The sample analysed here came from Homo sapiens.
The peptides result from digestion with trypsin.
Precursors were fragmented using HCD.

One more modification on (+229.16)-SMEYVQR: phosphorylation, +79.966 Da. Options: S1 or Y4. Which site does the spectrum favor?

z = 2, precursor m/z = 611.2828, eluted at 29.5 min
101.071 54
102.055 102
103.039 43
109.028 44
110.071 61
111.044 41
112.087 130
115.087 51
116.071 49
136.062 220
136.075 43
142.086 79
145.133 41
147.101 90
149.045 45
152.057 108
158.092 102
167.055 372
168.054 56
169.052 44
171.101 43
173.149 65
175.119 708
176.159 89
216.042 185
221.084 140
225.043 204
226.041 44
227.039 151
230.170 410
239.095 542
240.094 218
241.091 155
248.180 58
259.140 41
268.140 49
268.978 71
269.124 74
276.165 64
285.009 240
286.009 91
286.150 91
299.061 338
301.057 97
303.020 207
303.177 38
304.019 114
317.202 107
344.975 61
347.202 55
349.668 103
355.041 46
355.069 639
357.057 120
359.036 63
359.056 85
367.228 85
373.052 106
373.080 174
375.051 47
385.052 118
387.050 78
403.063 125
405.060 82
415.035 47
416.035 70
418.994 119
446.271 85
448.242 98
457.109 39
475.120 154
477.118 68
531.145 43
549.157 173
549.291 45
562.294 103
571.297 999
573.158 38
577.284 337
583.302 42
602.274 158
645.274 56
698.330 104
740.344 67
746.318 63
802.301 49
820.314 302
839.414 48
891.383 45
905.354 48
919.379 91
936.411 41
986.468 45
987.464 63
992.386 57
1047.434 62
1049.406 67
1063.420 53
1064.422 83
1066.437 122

Take b1 at 317.202, b2 at 448.242 and b3 at 577.284: this evidence fits Y4 and not S1. Localized to Y4: (+229.16)-SMEY(+79.97)VQR.

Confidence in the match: very high
Identified fragments: 101.071 Imm-Q, 102.055 Imm-E, 112.087 Imm-R-NH3, 136.075 Imm-Y, 158.092 y1-NH3, 175.119 y1, 216.042 Imm-Y(ph), 230.170 whole tag, 286.150 y2-NH3, 303.177 y2, 317.202 b1, 448.242 b2, 549.291 a3, 562.294 prec-H3PO4²⁺, 577.284 b3, 602.274 prec-H2O²⁺, 645.274 y4, 802.301 b4-H2O, 820.314 b4, 891.383 a5, 905.354 y6, 919.379 b5, 1047.434 b6